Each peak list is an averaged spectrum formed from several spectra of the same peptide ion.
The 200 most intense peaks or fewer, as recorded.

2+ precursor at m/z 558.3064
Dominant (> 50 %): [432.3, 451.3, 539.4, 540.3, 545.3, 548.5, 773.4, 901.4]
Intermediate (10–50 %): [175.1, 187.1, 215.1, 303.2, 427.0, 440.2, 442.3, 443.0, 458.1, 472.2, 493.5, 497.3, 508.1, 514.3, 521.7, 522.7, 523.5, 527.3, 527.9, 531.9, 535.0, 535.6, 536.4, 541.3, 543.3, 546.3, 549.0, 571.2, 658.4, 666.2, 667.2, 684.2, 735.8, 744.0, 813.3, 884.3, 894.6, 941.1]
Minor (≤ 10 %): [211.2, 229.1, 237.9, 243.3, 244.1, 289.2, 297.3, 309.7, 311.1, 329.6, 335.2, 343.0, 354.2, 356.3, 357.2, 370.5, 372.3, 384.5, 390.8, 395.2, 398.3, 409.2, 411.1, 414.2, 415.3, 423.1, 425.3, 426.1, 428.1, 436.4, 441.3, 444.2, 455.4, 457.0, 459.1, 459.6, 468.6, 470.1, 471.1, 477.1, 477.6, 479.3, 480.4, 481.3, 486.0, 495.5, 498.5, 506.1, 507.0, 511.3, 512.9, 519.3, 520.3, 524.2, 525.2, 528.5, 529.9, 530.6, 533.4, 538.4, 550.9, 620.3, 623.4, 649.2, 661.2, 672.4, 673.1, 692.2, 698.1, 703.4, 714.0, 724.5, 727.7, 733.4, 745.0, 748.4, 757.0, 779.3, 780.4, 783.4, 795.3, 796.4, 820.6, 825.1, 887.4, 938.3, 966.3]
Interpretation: TLQDLLEQR (0.99)
Elemental formula: C47H82N14O17; Cleavages seen: 7 of 8; Source protein: Protein lsd90 (lsd90, A9ZLL8); Organism: Schizosaccharomyces pombe; Order not fixed by the main ion series: T1-L2
Interpreted peaks: 175.1 y1 | 187.1 a2 | 215.1 b2 | 303.2 y2 | 414.2 y3-H2O | 432.3 y3 | 440.2 b4-H2O | 441.3 b4-H2O 13C | 451.3 y7(2+) | 527.3 y4-H2O | 543.3 a5 | 545.3 y4 | 546.3 y4 13C | 549.0 precursor-H2O(2+) | 571.2 b5 | 658.4 y5 | 773.4 y6 | 901.4 y7

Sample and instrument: The sample under study is from Schizosaccharomyces pombe. Fragmentation was done with CID. Fragment tolerance: 0.5 m/z.